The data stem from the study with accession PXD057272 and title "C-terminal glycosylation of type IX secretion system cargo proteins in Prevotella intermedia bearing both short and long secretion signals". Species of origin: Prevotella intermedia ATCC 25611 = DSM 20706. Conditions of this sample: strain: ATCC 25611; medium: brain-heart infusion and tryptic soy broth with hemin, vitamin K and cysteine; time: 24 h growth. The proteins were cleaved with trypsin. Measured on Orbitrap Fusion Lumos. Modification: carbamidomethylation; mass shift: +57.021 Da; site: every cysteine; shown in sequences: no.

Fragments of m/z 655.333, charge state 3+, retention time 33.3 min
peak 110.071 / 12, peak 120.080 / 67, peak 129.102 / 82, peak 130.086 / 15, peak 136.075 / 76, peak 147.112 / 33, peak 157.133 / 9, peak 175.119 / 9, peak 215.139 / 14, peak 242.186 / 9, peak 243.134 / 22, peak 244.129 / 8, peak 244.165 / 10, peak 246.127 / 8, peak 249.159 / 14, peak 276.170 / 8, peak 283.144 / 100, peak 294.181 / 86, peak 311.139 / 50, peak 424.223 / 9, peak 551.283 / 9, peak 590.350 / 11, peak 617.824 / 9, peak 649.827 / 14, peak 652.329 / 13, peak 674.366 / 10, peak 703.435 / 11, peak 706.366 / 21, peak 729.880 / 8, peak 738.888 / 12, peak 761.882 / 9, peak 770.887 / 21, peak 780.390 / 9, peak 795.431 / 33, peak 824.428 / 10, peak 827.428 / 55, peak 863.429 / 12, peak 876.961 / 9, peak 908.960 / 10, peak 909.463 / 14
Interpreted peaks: 147.112 y1, 294.181 y2, 551.283 y5, 652.329 y6, 780.390 y7, 649.827 y11^2+, 706.366 y12^2+, 770.887 y13^2+, 827.428 y14^2+, 908.960 y15^2+, 311.139 b2, 424.223 b3, 909.463 b7, 129.102 y1-18, 130.086 y1-17, 276.170 y2-18, 863.429 y8-64, 617.824 y11-64^2+, 674.366 y12-64^2+, 738.888 y13-64^2+, 761.882 y13-18^2+, 795.431 y14-64^2+, 876.961 y15-64^2+, 283.144 a2, 215.139 int. LE-28, 242.186 int. IK, 243.134 int. LE, 244.129 int. KD, 120.080 immonium F, 136.075 immonium Y
Rank 1: FYLEIKDKM[Oxidation]QTAADFK (prob. 0.99)
PTMs: oxidation on M9 | Calculated mass: 1962.9761 Da | Intensity explained: 89% | Cleavages seen: 11 of 15 | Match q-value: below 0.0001 | Order taken from the database: K6-D7, K8-M9, A12-D14